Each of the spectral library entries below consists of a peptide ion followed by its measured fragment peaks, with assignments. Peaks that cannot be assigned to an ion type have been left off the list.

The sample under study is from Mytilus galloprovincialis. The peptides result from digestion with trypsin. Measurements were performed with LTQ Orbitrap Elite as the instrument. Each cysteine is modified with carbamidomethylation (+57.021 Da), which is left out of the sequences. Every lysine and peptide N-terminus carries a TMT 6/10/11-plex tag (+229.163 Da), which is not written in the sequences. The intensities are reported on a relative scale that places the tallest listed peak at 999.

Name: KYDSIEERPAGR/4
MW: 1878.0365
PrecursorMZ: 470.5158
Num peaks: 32
102.055 94 Imm-E
112.087 109 Imm-R-NH3
136.076 265 Imm-Y
158.092 74 y1-NH3
175.119 240 y1
215.114 55 y2-NH3
226.118 69 internal-PAG
230.170 531 whole tag
286.151 81 y3-NH3
303.178 159 y3
382.220 55 y4-H2O
383.204 203 y4-NH3
400.230 999 y4
539.305 82 y5-NH3
556.331 152 y5
559.432 124 a1
587.426 87 b1
668.347 168 y6-NH3
685.373 498 y6
797.388 249 y7-NH3
865.511 861 b3
924.555 173 a4
952.550 439 b4
1014.528 545 y9
1037.640 247 a5
1065.637 137 b5
1112.535 113 y10-NH3
1129.557 93 y10
1166.676 89 a6
1194.677 163 b6
1275.597 80 y11-NH3
1292.622 164 y11
P(correct): 0.99

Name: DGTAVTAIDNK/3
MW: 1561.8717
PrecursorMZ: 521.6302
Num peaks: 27
145.097 52 internal-TA-CO
173.092 31 internal-TA
183.113 48 internal-VT-H2O
201.123 35 internal-VT
230.170 448 whole tag
345.197 38 b1
376.275 195 y1
402.218 41 b2
473.291 34 y2-NH3
475.270 97 a3
485.255 70 b3-H2O
490.318 317 y2
503.266 385 b3
546.308 242 a4
556.292 48 b4-H2O
574.303 999 b4
588.318 49 y3-NH3
605.345 557 y3
645.377 130 a5
673.371 373 b5
718.430 102 y4
746.423 33 a6
756.408 285 b6-H2O
774.419 225 b6
789.470 45 y5
827.447 34 b7-H2O
845.454 85 b7
P(correct): 0.99

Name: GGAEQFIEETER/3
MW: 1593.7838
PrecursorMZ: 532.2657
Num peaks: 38
101.070 128 Imm-Q
102.054 228 Imm-E
120.080 999 Imm-F
158.091 67 y1-NH3
175.118 315 y1
203.102 59 internal-ET-CO
213.085 61 internal-ET-H2O
215.137 46 internal-IE-CO
230.169 99 whole tag
231.097 147 internal-ET
233.164 99 internal-FI-CO
241.081 65 internal-EE-H2O
243.133 76 internal-IE
259.091 68 internal-EE
261.157 32 internal-FI
287.133 66 y2-NH3
287.189 37 b1
304.159 100 y2
316.216 38 a2
344.211 144 b2
387.196 113 y3-H2O
387.253 324 a3
388.180 77 y3-NH3
405.207 168 y3
415.248 773 b3
516.242 57 y4-H2O
516.295 414 a4
534.249 250 y4
544.290 958 b4
644.354 384 a5
645.281 160 y5-H2O
646.268 47 y5-NH3
663.291 642 y5
672.349 865 b5
776.373 241 y6
791.420 134 a6
819.413 135 b6
923.443 113 y7
P(correct): 0.99

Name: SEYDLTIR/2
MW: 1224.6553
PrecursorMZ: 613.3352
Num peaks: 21
102.054 77 Imm-E
136.076 133 Imm-Y
158.092 89 y1-NH3
175.119 423 y1
230.170 533 whole tag
271.176 108 y2-NH3
289.208 66 a1
317.202 82 b1
389.251 47 y3
418.248 69 a2
446.244 176 b2
502.335 371 y4
609.308 124 b3
617.360 45 y5
724.334 999 b4
780.425 115 y6
809.419 40 a5
837.419 197 b5
909.463 80 y7
920.452 71 b6-H2O
938.462 63 b6
P(correct): 0.99